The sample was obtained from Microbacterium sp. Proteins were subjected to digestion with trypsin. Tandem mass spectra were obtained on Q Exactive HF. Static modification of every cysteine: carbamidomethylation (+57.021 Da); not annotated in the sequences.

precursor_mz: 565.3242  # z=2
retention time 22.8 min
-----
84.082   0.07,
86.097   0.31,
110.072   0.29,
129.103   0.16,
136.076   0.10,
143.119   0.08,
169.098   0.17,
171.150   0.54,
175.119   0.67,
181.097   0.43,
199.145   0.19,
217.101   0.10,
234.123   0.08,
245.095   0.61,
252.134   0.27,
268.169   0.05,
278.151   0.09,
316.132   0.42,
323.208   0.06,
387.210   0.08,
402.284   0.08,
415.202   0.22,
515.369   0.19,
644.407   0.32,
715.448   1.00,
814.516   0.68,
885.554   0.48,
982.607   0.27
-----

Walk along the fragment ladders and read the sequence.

Precursor neutral mass is 1128.634 Da (m/z 565.3242, charge state 2+).

y series, read from the C-terminus, starting from water plus a proton (19.018):
y1 175.119: +156.101 = R
y3 402.284: +227.165 = perhaps K + V (order unknown)
y4 515.369: +113.085 = L/I
y5 644.407: +129.038 = E
y6 715.448: +71.041 = A
y7 814.516: +99.068 = V
y8 885.554: +71.038 = A
y9 982.607: +97.053 = P
Taking the last y ion from MH+ leaves 147.03 = M(+15.99)

The b ions, taken from the N-terminus, build up from a proton (1.007):
b2 245.095: +244.088 = perhaps D + E, or M(+15.99) + P (order unknown)
b3 316.132: +71.037 = A
b4 415.202: +99.070 = V

Reading, N- to C-terminus: M[+15.9949]PAVAEL[227.165 Da]R (unresolved stretches are given as masses). Any L could be I.

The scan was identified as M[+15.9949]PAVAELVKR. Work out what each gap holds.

227.165 = VK (calculated 227.163)
Whole peptide: calculated 1128.633 Da, measured 1128.634.

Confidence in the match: 99%
Peaks accounted for:
175.119  y1
402.284  y3
515.369  y4
644.407  y5
715.448  y6
814.516  y7
885.554  y8
982.607  y9
245.095  b2
316.132  b3
415.202  b4
181.097  b2-CH4SO
252.134  b3-CH4SO
217.101  a2
387.210  a4
169.098  internal PA
84.082  immonium K-NH3
86.097  immonium L/I